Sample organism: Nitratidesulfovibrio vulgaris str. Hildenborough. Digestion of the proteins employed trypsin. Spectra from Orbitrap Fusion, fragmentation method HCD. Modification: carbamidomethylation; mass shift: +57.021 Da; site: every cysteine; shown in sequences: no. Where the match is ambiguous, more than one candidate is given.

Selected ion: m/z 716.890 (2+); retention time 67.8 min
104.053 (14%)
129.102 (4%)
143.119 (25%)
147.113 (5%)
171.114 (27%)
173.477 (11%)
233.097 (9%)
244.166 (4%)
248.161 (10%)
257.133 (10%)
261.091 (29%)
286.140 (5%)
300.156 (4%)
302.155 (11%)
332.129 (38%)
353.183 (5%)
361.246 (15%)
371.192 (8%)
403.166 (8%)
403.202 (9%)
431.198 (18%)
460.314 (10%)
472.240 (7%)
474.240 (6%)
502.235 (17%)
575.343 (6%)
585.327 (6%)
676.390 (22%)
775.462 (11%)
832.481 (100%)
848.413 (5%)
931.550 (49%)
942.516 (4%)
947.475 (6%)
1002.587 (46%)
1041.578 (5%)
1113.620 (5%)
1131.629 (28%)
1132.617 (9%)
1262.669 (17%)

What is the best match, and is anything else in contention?
AVMEAVGVTDVLTK, probability 99%

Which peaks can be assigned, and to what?
147.113 -> y1 | 248.161 -> y2 | 361.246 -> y3 | 460.314 -> y4 | 575.343 -> y5 | 676.390 -> y6 | 775.462 -> y7 | 832.481 -> y8 | 931.550 -> y9 | 1002.587 -> y10 | 1131.629 -> y11 | 1262.669 -> y12 | 171.114 -> b2 | 302.155 -> b3 | 431.198 -> b4 | 502.235 -> b5 | 129.102 -> y1-H2O | 1113.620 -> y11-H2O | 143.119 -> a2 | 403.202 -> a4 | 474.240 -> a5 | 233.097 -> ME-CO internal | 261.091 -> ME internal | 300.156 -> EAV internal | 332.129 -> MEA internal | 104.053 -> imm(M)

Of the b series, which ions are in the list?
b2, b3, b4 and b5.